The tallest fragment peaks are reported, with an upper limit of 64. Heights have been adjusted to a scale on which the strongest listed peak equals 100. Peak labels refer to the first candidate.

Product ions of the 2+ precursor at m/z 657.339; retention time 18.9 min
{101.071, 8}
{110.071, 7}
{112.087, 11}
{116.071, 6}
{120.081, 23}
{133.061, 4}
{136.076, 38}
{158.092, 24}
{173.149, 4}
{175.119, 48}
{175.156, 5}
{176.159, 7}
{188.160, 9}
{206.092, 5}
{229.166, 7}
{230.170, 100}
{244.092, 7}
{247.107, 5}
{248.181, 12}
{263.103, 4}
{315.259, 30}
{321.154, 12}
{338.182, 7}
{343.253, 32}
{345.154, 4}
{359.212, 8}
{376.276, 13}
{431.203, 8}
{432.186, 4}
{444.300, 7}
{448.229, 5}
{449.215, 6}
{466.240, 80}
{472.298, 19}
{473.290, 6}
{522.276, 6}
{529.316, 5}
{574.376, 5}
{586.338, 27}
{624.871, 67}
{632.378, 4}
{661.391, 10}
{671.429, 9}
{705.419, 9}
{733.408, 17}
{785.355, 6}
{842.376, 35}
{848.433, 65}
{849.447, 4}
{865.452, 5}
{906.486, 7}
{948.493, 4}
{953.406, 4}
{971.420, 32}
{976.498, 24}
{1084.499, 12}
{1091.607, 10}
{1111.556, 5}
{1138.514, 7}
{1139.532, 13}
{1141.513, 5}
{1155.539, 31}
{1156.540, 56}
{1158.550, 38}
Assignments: y1 = 175.119; y2 = 338.182; y3 = 466.240; y6 = 785.355; y7 = 842.376; y8 = 971.420; b1 = 343.253; b2 = 472.298; b3 = 529.316; b4 = 586.338; b5 = 733.408; b6 = 848.433; b7 = 976.498; y1-NH3 = 158.092; y2-NH3 = 321.154; y3-H2O = 448.229; y3-NH3 = 449.215; y8-H2O = 953.406; a1 = 315.259; a2 = 444.300; a7 = 948.493; internal DQ = 244.092; internal FD = 263.103; immonium Q = 101.071; immonium R-NH3 = 112.087; immonium F = 120.081; immonium Y = 136.076; tag ion = 230.170
ID: (+229.16)-IEGGFDQYR
ID confidence: confident, 99%
Modifications: a TMT 6/10/11-plex tag on the N-terminus
Chemical formula: C56[13C]4H89N14[15N]O18
Calculated mass: 1312.6615 Da
Share of listed intensity explained: 62%
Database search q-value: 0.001
Neutral mass: 1312.663 Da
Order not shown by the fragments: none

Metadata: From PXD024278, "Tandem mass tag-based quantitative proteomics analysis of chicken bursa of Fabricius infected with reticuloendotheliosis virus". Origin (species): Gallus gallus. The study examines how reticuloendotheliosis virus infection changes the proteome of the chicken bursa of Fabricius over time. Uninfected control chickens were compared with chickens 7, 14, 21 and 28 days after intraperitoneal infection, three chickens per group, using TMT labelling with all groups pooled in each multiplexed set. Proteins were digested with trypsin. The fragmentation method was HCD, and the measurements were made on Q Exactive Plus.